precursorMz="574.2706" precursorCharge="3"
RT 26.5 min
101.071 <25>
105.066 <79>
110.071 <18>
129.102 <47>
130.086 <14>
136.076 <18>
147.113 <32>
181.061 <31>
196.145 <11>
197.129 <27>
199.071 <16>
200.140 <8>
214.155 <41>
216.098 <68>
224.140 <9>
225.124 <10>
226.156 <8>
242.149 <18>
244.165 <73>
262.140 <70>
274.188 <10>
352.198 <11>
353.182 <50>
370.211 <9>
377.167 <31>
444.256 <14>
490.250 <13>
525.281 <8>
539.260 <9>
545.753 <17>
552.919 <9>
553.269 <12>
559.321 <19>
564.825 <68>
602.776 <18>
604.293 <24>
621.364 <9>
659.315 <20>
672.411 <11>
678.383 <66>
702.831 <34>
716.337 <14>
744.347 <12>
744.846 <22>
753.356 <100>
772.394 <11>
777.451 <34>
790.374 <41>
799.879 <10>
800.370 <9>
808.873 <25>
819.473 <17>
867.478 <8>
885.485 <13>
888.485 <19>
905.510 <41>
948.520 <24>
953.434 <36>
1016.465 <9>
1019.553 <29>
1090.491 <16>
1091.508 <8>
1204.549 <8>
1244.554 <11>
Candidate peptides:
1. SQTSLNHYWNIN(deam)DK - 99%
Modifications: deamidation on N12
Chemical formula: C75H109N21O26
Monoisotopic mass: 1719.7853 Da
Share of listed intensity explained: 45%
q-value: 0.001
Source protein: TonB-dependent receptor plug (Celly_1082, F0REV6)
Precursor neutral mass: 1719.790 Da
Ions assigned: 101.071: immonium Q | 110.071: immonium H | 129.102: y1-H2O | 130.086: y1-NH3 | 136.076: immonium Y | 147.113: y1 | 199.071: b2-NH3 | 216.098: b2 | 262.140: y2 | 377.167: y3 | 490.250: y4 | 545.753: y8^2 | 602.776: y9^2 | 604.293: y5 | 659.315: y10^2 | 702.831: y11^2 | 744.347: y12-H2O^2 | 744.846: y12-NH3^2 | 753.356: y12^2 | 790.374: y6 | 808.873: y13-NH3^2 | 953.434: y7 | 1090.491: y8 | 1204.549: y9

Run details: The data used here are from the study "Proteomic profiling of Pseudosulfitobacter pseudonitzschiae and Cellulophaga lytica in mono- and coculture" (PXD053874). Species listed for the study: Cellulophaga lytica and Pseudosulfitobacter pseudonitzschiae. Experimental condition: material: cells from agar colonies; medium: RMAR agar (1.2% agar). The proteins were cleaved with trypsin. Instrument: Orbitrap Exploris 480 (fragmentation by HCD).